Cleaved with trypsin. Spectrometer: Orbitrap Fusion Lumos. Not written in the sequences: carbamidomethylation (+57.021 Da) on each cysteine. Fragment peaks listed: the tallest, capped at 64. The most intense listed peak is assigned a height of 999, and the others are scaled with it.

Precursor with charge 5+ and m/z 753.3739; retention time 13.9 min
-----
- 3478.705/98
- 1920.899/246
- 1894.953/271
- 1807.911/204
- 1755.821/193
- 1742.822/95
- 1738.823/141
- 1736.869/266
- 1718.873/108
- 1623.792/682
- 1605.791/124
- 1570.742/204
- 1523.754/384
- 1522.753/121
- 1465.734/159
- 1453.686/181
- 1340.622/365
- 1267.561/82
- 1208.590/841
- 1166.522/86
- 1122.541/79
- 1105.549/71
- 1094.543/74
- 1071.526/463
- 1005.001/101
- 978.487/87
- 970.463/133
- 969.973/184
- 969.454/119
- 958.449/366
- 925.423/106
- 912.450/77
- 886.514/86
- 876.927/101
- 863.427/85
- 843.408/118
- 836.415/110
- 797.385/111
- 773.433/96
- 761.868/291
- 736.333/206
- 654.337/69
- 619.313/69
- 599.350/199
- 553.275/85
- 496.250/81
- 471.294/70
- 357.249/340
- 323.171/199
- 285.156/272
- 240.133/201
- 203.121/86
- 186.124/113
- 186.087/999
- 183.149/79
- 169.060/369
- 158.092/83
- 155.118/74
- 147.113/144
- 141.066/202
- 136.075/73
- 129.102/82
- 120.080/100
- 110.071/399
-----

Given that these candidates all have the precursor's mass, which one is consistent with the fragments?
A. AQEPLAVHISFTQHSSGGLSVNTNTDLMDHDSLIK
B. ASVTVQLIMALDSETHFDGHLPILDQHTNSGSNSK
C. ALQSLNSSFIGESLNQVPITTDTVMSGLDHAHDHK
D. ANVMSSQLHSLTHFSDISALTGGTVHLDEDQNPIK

D
Match counts for b and y ions: 3 for A, 1 for B, 1 for C and 22 for D.

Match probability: 0.99
Assigned peaks:
  147.113 y1+
  357.249 y3+
  471.294 y4+
  599.350 y5+
  843.408 y7+
  958.449 y8+
  1071.526 y9+
  1208.590 y10+
  654.337 y11++
  1465.734 y13+
  1522.753 y14+
  761.868 y14++
  1623.792 y15+
  1736.869 y16+
  1807.911 y17+
  1894.953 y18+
  1105.549 y21++
  3478.705 y32+
  186.087 b2+
  285.156 b3+
  1755.821 b16+
  978.487 b18++
  129.102 y1-H2O+
  1605.791 y15-H2O+
  1718.873 y16-H2O+
  169.060 b2-NH3+
  969.454 b18-H2O++
  969.973 b18-NH3++
  1005.001 b19-H2O++
  158.092 a2+
  110.071 imm(H)
  120.080 imm(F)